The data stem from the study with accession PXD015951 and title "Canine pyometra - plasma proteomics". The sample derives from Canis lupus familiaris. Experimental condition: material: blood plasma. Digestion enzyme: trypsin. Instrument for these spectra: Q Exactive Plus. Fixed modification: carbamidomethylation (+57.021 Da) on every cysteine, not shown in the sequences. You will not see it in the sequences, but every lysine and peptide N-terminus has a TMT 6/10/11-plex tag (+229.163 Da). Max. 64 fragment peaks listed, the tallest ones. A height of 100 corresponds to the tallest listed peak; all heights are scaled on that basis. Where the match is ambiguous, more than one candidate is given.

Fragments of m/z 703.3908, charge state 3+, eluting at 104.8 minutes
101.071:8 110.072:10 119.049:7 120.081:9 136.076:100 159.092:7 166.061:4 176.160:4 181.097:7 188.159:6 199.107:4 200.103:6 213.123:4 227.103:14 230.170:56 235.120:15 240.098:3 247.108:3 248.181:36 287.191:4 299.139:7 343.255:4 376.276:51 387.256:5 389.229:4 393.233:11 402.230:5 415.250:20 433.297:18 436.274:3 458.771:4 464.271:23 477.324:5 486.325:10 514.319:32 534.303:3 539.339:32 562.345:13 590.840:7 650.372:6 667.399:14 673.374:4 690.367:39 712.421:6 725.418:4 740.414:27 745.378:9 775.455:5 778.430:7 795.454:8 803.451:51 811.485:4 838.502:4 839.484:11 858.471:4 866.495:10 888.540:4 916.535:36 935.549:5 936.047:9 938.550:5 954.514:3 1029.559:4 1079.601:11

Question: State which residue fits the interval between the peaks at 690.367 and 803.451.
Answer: Between the peaks lies a gap of 113.084, matching leucine or isoleucine (L/I), for which the residue mass is 113.084.

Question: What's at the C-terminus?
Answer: That is lysine (K).

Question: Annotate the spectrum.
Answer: 376.276 = y1 | 539.339 = y2 | 667.399 = y3 | 795.454 = y4 | 866.495 = y5 | 1029.559 = y6 | 858.471 = y12^2+ | 393.233 = b1 | 464.271 = b2 | 690.367 = b4 | 803.451 = b5 | 916.535 = b6 | 1079.601 = b7 | 650.372 = y3-NH3 | 778.430 = y4-NH3 | 436.274 = a2 | 775.455 = a5 | 888.540 = a6 | 199.107 = int. PE-CO | 200.103 = int. AQ | 227.103 = int. PE | 101.071 = Q immonium | 136.076 = Y immonium | 230.170 = intact tag

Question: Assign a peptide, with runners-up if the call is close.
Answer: YAPELLYYAQQYK
Confidence: 0.99

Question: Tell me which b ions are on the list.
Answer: b1, b2, b4, b5, b6 and b7.

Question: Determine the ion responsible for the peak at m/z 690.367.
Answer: The ion observed at m/z 690.367 is b4. It represents the first 4 residues (YAPE), charge 1+.

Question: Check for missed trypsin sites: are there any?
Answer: No, none.